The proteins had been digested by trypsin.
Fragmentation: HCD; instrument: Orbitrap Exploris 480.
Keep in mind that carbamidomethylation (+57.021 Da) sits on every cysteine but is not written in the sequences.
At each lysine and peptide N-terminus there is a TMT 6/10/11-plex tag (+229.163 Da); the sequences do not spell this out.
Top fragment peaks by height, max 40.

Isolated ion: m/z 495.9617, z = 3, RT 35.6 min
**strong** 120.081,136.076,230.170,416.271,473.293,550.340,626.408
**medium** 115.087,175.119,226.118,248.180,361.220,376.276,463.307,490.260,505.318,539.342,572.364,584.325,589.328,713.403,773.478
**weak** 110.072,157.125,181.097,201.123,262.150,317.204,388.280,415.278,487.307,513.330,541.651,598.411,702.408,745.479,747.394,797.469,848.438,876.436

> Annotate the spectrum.
120.08 is immonium F | 136.08 is immonium Y | 230.17 is whole tag | 317.20 is b1 | 376.28 is y1 | 388.28 is a2 | 416.27 is b2 | 463.31 is y2 | 550.34 is y3 | 598.41 is a4 | 626.41 is b4 | 713.40 is y4 | 745.48 is a5 | 773.48 is b5

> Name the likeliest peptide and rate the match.
  SVPIFYSSK [secure, 99%]

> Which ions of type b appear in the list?
b1, b2, b4 and b5.

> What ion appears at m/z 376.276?
mz=376.276; ion=y1; description=the last residue (K), charge 1+

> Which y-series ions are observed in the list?
y1, y2, y3 and y4.